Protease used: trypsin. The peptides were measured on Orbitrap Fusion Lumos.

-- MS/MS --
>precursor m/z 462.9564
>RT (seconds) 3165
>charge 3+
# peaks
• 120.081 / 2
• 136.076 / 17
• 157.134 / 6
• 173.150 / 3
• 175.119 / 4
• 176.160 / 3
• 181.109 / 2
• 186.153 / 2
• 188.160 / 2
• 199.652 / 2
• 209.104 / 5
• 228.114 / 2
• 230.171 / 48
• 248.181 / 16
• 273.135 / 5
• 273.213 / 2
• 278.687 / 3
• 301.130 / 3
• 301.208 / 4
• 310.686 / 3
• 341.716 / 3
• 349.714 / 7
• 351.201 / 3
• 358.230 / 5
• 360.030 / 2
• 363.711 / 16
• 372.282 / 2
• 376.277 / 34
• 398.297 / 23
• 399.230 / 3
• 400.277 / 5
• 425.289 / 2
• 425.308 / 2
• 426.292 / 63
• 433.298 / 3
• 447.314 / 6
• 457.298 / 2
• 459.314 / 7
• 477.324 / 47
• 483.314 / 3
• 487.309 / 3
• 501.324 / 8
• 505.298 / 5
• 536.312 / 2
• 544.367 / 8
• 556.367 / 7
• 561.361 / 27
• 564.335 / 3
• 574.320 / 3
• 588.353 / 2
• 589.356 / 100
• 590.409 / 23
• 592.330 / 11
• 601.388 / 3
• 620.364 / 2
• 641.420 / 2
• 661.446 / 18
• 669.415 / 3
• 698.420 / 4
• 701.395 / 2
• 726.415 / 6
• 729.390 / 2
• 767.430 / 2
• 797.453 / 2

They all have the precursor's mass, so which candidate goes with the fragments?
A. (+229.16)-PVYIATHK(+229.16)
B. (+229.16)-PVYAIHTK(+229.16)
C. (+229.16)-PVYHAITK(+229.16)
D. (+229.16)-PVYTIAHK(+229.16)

Result: C, (+229.16)-PVYHAITK(+229.16). Matched b and y ion counts: 3 for A, 4 for B, 10 for C and 3 for D.

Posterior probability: 99%
Fragment annotation: y(1) 376.277, y(2) 477.324, y(3) 590.409, y(4) 661.446, b(2) 426.292, b(3) 589.356, b(4) 726.415, b(4)²⁺ 363.711, b(5) 797.453, b(5)²⁺ 399.230, y(2)-H2O 459.314, a(2) 398.297, a(3) 561.361, a(4) 698.420, internal HA-CO 181.109, internal HA 209.104, internal YH-CO 273.135, internal YH 301.130, immonium Y 136.076, whole tag 230.171